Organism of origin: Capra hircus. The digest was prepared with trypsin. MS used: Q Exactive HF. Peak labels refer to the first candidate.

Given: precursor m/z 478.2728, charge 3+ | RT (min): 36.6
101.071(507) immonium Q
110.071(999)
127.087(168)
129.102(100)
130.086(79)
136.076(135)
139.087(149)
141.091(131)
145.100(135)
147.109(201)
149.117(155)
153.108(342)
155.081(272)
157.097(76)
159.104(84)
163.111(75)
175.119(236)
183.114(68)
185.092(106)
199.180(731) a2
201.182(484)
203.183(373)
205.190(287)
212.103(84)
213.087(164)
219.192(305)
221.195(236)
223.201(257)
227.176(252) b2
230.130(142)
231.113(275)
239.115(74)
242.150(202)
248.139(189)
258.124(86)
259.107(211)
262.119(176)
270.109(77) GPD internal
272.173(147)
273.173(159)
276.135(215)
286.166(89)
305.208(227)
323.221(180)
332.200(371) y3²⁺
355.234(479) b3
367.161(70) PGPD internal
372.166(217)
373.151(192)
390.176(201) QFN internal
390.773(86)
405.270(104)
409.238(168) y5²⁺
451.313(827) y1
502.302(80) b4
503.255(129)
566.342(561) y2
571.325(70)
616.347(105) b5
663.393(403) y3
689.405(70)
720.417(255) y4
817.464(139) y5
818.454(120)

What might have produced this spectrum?
IIQFNPGPDK[iTRAQ8plex]
Certainty: 0.99

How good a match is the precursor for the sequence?
The expected m/z is 478.2749, making the error -4.4 ppm.

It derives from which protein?
Glucosamine-6-phosphate isomerase (GNPDA1, A0A452EPE5), residues 24 to 33 (shared; other genes: 3).